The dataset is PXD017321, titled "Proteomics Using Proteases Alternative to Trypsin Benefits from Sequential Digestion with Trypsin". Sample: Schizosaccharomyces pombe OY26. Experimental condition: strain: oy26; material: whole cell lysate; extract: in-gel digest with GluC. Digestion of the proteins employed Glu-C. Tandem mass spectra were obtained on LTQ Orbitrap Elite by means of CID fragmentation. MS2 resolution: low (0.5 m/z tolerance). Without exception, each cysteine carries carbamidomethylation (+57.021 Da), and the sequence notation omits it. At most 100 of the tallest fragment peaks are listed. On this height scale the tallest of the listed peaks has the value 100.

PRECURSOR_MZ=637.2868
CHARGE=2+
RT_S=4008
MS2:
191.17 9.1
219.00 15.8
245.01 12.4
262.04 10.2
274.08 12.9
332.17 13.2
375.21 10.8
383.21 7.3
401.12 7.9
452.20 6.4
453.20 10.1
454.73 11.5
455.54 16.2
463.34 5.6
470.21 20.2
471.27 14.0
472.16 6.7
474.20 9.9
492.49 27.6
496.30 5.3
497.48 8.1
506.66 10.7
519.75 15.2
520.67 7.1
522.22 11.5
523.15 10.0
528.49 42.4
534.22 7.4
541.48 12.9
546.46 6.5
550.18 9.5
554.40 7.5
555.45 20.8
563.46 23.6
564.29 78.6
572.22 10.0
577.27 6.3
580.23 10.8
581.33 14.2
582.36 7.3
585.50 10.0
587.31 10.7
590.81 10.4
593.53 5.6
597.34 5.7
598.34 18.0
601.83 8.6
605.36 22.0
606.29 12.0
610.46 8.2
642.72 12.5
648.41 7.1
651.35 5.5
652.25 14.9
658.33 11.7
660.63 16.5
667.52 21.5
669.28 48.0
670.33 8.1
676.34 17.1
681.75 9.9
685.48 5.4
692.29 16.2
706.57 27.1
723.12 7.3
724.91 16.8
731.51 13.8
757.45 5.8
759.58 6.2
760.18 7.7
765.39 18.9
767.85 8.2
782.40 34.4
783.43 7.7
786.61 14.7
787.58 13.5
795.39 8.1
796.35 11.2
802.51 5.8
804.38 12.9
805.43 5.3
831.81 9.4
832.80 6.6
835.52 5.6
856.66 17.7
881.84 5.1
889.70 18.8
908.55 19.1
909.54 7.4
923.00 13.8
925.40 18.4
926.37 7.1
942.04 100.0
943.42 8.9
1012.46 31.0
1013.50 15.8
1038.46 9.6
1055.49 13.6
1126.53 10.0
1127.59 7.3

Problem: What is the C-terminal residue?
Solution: E, that is, glutamate.

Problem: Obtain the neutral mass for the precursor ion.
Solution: It is 1272.559 Da, since (m/z − 1.00728) × 2 gives that value.

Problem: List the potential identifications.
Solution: SMLCLAQHANE
Assignment confidence: near certain
Next best: none close

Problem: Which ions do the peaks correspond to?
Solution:
191.17 a2+
219.00 b2+
262.04 y2+
332.17 b3+
452.20 y4-H2O+
453.20 y4-NH3+
470.21 y4+
474.20 b4-H2O+
528.49 y9++
577.27 a5+
587.31 b5-H2O+
598.34 y5+
605.36 b5+
648.41 a6+
651.35 y6-H2O+
658.33 b6-H2O+
669.28 y6+
670.33 y6+ isotope
676.34 b6+
765.39 y7-NH3+
782.40 y7+
783.43 y7+ isotope
804.38 b7+
805.43 b7+ isotope
942.04 y8+
1012.46 b9+
1013.50 b9+ isotope
1055.49 y9+
1126.53 b10+
1127.59 b10+ isotope

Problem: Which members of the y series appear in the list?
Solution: y2, y4, y5, y6, y7, y8 and y9.

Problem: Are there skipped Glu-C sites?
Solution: Missed sites: 0.